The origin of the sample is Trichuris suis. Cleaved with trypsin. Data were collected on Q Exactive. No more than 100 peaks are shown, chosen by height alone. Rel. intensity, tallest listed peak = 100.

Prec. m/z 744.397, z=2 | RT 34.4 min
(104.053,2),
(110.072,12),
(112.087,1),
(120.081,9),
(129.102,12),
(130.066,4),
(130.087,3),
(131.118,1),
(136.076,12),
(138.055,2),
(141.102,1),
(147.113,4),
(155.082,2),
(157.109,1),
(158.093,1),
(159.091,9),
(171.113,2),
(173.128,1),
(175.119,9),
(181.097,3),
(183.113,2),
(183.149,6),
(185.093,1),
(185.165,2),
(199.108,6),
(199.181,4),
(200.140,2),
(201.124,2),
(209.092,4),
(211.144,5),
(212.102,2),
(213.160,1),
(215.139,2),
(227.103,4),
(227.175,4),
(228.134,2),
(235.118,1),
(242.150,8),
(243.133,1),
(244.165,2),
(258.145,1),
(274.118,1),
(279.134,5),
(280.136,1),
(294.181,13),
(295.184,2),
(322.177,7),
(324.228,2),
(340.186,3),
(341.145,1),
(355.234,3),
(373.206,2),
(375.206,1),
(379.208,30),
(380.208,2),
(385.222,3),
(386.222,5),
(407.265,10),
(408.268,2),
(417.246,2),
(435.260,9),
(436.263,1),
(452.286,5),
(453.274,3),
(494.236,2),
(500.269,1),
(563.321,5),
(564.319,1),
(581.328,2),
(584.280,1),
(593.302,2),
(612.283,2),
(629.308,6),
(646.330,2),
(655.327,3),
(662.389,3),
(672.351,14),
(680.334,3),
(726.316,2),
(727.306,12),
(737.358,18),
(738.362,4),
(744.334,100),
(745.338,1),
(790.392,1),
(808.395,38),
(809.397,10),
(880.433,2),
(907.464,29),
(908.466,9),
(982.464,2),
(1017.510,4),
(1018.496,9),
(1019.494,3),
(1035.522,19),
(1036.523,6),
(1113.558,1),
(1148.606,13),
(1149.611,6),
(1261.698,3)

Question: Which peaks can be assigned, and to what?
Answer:
112.09	immonium R-NH3
120.08	immonium F
157.11	y1-H2O
158.09	y1-NH3
171.11	internal VA
175.12	y1
183.15	internal PI-CO
199.11	a2
199.18	internal IL-CO
200.14	internal QV-CO
209.09	b2-H2O
211.14	internal PI
227.10	b2
227.18	internal IL
228.13	internal QV
242.15	internal LQ
322.18	b3-H2O
324.23	internal PIL
340.19	b3
355.23	internal ILQ
379.21	y3
380.21	y3 13C
435.26	b4-H2O
436.26	b4-H2O 13C
452.29	internal PILQ
453.27	b4
494.24	y4
563.32	b5-H2O
581.33	b5
593.30	y5
662.39	b6-H2O
680.33	y6
737.36	y7
738.36	y7 13C
790.39	y8-H2O
808.40	y8
809.40	y8 13C
907.46	y9
908.47	y9 13C
1017.51	y10-H2O
1018.50	y10-NH3
1019.49	y10-NH3 13C
1035.52	y10
1036.52	y10 13C
1148.61	y11
1149.61	y11 13C
1261.70	y12

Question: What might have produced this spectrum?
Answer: EPILQVAGSVDGFR - firm, 99%